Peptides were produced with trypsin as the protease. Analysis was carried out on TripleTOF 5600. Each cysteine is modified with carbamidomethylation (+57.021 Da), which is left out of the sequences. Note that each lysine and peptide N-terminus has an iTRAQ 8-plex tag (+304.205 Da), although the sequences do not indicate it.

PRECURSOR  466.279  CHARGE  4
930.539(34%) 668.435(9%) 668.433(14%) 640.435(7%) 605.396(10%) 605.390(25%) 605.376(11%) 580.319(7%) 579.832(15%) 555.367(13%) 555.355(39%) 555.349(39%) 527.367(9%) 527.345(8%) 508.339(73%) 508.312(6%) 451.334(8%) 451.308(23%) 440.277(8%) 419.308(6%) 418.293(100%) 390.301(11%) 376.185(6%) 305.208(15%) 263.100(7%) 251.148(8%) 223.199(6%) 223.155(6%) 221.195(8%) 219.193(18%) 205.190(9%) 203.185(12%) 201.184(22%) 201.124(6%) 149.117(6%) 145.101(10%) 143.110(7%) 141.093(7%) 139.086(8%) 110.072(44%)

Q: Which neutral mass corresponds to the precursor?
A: By the relation M = (m/z − 1.00728) × 4, M is 1861.087 Da.

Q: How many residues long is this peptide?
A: Its length is 11 residues.

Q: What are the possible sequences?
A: LHLFDIDVPGK (near certain)

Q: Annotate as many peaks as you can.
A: 110.072 immonium H, 223.155 internal-HL-CO, 251.148 internal-HL, 263.100 internal-FD, 376.185 internal-LFD, 390.301 a1, 418.293 b1, 508.339 y2, 527.367 a2, 555.355 b2, 579.832 b7++, 605.390 y3, 640.435 a3, 668.435 b3, 930.539 b5

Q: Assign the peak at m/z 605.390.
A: Ion y3 is the peak at m/z 605.390: the last 3 residues (PGK), charge 1+.

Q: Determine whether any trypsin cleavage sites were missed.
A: None present.

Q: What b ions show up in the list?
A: b1, b2, b3, b5 and b7.

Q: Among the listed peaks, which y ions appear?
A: y2 and y3.